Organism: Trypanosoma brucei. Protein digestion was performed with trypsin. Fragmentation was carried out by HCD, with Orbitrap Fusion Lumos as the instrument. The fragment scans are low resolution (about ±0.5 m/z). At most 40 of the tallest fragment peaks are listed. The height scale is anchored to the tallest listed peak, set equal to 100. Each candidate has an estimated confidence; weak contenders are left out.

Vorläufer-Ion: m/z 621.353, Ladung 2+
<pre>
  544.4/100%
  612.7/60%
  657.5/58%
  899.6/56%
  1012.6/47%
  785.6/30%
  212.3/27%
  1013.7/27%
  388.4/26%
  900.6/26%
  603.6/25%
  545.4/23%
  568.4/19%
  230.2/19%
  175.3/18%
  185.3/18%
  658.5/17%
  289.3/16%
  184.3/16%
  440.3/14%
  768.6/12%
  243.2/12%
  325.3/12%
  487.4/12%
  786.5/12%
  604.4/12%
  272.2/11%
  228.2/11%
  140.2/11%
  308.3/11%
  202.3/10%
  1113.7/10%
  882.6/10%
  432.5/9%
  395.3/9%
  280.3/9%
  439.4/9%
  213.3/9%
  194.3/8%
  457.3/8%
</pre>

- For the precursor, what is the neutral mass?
  It comes to 1240.691 Da, via (m/z − 1.00728) × 2.

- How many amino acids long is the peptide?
  A total of 11 residues.

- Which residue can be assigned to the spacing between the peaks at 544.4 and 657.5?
  The separation is 113.1, consistent with leucine or isoleucine (L/I) at residue mass 113.1.

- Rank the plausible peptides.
  1) QTLNQLGVVNR (almost certain, 99%)

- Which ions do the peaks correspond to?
  y1 (175.3), y2 (289.3), y3 (388.4), y4 (487.4), y5 (544.4), y6 (657.5), y7 (785.6), y8 (899.6), y9 (1012.6), y10 (1113.7), b2 (230.2), b4 (457.3), y2-NH3 (272.2), y7-NH3 (768.6), y8-NH3 (882.6), b2-H2O (212.3), b3-H2O (325.3), b4-H2O (439.4), b4-NH3 (440.3), b5-NH3 (568.4), a2 (202.3), precursor-H2O 2+ (612.7), y5 iso1 (545.4), y6 iso1 (658.5), y7 iso1 (786.5), y8 iso1 (900.6), y9 iso1 (1013.7)

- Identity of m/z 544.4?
  m/z 544.4 corresponds to y5, i.e. the last 5 residues (GVVNR), charge 1+.

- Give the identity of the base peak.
  m/z 544.4 is labelled y5, which refers to the last 5 residues (GVVNR), charge 1+.

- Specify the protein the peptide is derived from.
  Short-chain dehydrogenase, putative (Tb05.30H13.140, Q57VE2), residues 258 to 268.

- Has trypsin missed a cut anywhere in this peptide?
  Count: 0.